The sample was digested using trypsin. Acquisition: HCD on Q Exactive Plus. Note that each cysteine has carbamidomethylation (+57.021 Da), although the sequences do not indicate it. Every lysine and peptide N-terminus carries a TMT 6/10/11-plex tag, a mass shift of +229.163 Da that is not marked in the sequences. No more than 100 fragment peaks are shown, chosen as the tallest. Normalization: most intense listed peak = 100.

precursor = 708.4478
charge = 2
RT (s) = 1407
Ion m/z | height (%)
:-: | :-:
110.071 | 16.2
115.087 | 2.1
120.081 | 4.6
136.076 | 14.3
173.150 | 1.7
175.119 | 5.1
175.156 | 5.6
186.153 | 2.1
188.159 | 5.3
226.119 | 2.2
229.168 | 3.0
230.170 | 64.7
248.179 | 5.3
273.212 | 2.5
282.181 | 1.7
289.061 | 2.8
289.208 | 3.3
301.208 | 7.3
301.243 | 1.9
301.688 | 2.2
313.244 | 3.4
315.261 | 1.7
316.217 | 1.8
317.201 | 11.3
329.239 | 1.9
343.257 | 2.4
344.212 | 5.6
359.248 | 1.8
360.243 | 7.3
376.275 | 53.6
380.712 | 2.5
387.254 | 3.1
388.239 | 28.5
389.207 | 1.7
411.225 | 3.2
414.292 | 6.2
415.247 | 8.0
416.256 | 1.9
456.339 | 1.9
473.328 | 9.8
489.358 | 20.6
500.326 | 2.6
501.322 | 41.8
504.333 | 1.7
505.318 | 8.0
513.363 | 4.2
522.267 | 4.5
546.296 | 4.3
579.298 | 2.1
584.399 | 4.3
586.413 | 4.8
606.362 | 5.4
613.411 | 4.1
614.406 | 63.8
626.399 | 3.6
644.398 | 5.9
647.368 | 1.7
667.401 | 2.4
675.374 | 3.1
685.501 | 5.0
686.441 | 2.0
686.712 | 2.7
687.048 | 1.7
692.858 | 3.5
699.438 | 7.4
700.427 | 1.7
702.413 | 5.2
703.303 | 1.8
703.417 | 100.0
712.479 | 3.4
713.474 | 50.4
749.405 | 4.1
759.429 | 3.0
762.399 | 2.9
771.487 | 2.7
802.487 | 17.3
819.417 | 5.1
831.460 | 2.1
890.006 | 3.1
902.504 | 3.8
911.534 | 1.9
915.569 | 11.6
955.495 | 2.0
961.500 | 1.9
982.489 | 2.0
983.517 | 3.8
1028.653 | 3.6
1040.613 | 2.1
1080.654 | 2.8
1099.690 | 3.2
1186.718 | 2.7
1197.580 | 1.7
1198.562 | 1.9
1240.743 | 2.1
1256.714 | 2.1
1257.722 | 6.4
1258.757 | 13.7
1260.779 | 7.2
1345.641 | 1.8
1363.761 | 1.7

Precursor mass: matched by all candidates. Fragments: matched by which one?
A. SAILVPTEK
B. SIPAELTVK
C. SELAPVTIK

SAILVPTEK, choice A. Matches among the b and y ions: 14 for A, 4 for B and 5 for C.

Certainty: 99%
Interpreted peaks: 703.417 [y4], 230.170 [intact tag], 614.406 [b4], 376.275 [y1], 713.474 [b5], 501.322 [b3], 388.239 [b2], 802.487 [y5], 915.569 [y6], 317.201 [b1], 473.328 [a3], 505.318 [y2], 699.438 [parent-H2O++], 360.243 [a2], 606.362 [y3], 586.413 [a4], 1028.653 [y7], 289.208 [a1], 1099.690 [y8], 1040.613 [b8], 359.248 [y1-NH3]